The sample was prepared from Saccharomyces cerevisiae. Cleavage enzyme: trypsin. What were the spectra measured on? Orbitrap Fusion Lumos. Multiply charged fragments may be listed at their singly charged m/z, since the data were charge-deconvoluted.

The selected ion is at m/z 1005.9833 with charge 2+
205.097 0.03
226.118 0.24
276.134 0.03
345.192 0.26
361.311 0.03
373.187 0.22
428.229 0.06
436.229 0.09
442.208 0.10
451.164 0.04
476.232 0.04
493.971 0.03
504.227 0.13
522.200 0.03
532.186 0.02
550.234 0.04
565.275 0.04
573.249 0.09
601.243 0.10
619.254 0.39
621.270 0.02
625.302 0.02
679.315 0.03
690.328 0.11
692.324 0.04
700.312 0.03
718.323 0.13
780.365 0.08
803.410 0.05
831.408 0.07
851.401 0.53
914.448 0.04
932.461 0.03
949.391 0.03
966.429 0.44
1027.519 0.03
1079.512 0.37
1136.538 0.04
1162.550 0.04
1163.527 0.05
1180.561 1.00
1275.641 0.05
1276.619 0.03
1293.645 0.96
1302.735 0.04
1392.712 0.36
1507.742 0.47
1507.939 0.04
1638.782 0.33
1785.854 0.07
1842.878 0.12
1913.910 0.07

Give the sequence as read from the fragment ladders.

At charge 2+, a precursor m/z of 1005.9833 gives a neutral mass of 2009.952 Da.

y series, C-terminal end first, starting from the mass of water plus a proton (19.018):
y 436.229: +417.211 = an unresolved gap
y 565.275: +129.046 = E
y 679.315: +114.040 = N
y 780.365: +101.050 = T
y 851.401: +71.036 = A
y 966.429: +115.028 = D
y 1079.512: +113.083 = L/I
y 1180.561: +101.049 = T
y 1293.645: +113.084 = L/I
y 1392.712: +99.067 = V
y 1507.742: +115.030 = D
y 1638.782: +131.040 = M
y 1785.854: +147.072 = F
y 1842.878: +57.024 = G
y 1913.910: +71.032 = A
The whole peptide (MH+) lies 97.05 above the last y ion, matching P

b-ion series, N-terminus onward, starting at 1.007 (a proton):
b 226.118: +225.111 = possibly P + Q
b 373.187: +147.069 = F
b 504.227: +131.040 = M
b 619.254: +115.027 = D
b 718.323: +99.069 = V
b 831.408: +113.085 = L/I
b 932.461: +101.053 = T

Together the steps give PAGFMDVLTLDATNE{417.211}, with each open stretch written as its mass. L is written for L/I.

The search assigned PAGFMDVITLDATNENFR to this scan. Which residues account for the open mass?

NFR weighs 417.212, for the gap of 417.211.
Total: 2009.952 Da calculated, 2009.952 Da from the precursor.

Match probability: 0.99
Peak labels: 1180.561 -> y10 | 1293.645 -> y11 | 851.401 -> y7 | 1507.742 -> y13 | 966.429 -> y8 | 619.254 -> b6 | 1079.512 -> y9 | 1392.712 -> y12 | 1638.782 -> y14 | 345.192 -> a4 | 226.118 -> b3 | 373.187 -> b4 | 718.323 -> b7 | 504.227 -> b5 | 1842.878 -> y16 | 690.328 -> a7 | 601.243 -> b6-18 | 436.229 -> y3 | 780.365 -> y6 | 1913.910 -> y17 | 831.408 -> b8 | 1785.854 -> y15 | 803.410 -> a8 | 1163.527 -> y10-17 | 1275.641 -> y11-18 | 1162.550 -> y10-18 | 476.232 -> a5 | 451.164 -> internal GFMD | 914.448 -> b9-18 | 565.275 -> y4 | 205.097 -> internal GF | 700.312 -> b7-18 | 679.315 -> y5 | 276.134 -> internal AGF | 932.461 -> b9 | 1276.619 -> y11-17